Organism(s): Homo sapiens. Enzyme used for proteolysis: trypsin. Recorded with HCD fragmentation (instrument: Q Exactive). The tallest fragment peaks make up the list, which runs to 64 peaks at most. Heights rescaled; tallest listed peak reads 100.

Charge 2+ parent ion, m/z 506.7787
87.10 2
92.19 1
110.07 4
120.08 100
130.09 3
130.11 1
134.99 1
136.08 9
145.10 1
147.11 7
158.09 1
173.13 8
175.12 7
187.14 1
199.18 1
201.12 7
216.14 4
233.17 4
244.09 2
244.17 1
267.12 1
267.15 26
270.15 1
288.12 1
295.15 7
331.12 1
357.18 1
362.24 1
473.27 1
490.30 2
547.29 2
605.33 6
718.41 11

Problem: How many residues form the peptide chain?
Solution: It contains 8 residues.

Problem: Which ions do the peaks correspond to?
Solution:
y1: 147.11
y3: 362.24
y4: 490.30
y5: 605.33
y6: 718.41
b2: 295.15
y1-NH3: 130.09
y4-NH3: 473.27
a2: 267.15
internal-SK: 216.14
internal-DQ: 244.09
internal-IDQ: 357.18
imm(F): 120.08

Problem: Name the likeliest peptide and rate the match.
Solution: FFIDQSKK (confidence 0.99)

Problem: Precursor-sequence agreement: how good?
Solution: Computed m/z 506.7767, giving +3.9 ppm error.